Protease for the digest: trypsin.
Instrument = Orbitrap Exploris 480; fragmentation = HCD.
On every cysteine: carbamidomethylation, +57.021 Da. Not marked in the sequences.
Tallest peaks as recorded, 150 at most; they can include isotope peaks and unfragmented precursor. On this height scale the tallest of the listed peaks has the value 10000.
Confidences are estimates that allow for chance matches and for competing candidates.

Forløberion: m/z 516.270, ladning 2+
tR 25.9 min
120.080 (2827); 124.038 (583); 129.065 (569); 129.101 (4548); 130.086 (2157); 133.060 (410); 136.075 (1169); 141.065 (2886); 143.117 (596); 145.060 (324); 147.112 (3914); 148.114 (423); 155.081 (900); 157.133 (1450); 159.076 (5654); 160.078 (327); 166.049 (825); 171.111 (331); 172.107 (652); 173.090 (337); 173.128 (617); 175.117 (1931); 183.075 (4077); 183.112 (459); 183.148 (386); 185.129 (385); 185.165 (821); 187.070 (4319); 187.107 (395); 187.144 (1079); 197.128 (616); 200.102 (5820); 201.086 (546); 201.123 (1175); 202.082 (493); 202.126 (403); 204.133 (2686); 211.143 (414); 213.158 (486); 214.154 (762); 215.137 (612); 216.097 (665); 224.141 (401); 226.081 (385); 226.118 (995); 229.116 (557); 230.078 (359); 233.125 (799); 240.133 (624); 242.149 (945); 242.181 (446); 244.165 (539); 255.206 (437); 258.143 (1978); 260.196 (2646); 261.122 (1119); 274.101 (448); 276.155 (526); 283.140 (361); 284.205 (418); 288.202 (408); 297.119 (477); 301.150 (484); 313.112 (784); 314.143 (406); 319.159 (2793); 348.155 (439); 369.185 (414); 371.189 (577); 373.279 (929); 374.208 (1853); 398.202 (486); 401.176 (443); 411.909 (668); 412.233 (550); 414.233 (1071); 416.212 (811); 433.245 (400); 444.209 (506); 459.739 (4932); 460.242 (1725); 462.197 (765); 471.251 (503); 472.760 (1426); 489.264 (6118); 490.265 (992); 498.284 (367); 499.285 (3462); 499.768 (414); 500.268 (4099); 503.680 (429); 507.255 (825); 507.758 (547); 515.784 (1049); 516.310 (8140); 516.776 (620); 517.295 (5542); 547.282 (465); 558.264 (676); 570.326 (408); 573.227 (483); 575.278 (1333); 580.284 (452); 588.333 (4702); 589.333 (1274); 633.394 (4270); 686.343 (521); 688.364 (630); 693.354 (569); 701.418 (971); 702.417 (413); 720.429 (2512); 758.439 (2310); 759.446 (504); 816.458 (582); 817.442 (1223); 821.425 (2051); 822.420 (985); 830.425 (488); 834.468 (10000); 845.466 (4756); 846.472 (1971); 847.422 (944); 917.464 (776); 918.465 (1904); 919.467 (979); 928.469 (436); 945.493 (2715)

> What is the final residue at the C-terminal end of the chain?
Lysine [K].

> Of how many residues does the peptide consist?
It has 11 residues.

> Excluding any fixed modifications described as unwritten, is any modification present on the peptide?
Negative.

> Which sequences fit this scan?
{"GESGLVGIDGK": "99%"}

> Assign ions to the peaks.
| m/z | ion |
|---|---|
| 129.101 | y1-H2O |
| 130.086 | y1-NH3 |
| 147.112 | y1 |
| 148.114 | y1+i |
| 159.076 | a2 |
| 160.078 | a2+i |
| 187.070 | b2 |
| 187.107 | y2-NH3 |
| 204.133 | y2 |
| 240.133 | internal SGL-H2O |
| 258.143 | internal SGL |
| 274.101 | b3 |
| 301.150 | y3-H2O |
| 313.112 | b4-H2O |
| 319.159 | y3 |
| 414.233 | y4-H2O |
| 416.212 | a5 |
| 444.209 | b5 |
| 471.251 | y5-H2O |
| 489.264 | y5 |
| 490.265 | y5+i |
| 570.326 | y6-H2O |
| 588.333 | y6 |
| 589.333 | y6+i |
| 701.418 | y7 |
| 702.417 | y7+i |
| 758.439 | y8 |
| 759.446 | y8+i |
| 845.466 | y9 |
| 846.472 | y9+i |

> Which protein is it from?
Collagen alpha-1(IV) chain (emb-9, P17139), residues 883 to 893.

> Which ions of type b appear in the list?
b2, b3 and b5.